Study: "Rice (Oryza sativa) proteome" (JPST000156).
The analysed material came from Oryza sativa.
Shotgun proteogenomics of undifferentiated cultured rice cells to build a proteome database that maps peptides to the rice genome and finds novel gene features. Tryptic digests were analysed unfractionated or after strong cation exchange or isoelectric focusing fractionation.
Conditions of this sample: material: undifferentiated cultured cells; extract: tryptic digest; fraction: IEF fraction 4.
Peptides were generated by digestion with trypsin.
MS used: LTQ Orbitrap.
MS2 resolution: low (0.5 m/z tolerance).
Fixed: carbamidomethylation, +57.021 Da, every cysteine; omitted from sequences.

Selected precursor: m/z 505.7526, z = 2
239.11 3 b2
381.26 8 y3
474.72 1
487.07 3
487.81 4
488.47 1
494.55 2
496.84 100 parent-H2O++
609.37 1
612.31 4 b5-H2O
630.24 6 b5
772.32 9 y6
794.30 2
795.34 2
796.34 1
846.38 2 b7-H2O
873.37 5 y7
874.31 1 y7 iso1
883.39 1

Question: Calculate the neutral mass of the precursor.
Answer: 1009.491 Da. Working: subtract the proton mass 1.00728 from the m/z, then multiply by 2.

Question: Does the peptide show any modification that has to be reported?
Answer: No reportable modification.

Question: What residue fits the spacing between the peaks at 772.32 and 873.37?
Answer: The residue matching the gap of 101.05 is threonine (T), residue mass 101.05.

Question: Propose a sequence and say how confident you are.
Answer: HTYLDFSK
Reliability: 0.99

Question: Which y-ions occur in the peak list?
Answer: y3, y6 and y7.

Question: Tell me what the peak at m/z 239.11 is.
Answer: It is b2 at m/z 239.11: the first 2 residues (HT), charge 1+.

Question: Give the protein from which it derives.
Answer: Neutral ceramidase (Os01g0624000, Q0JL46), residues 432 to 439.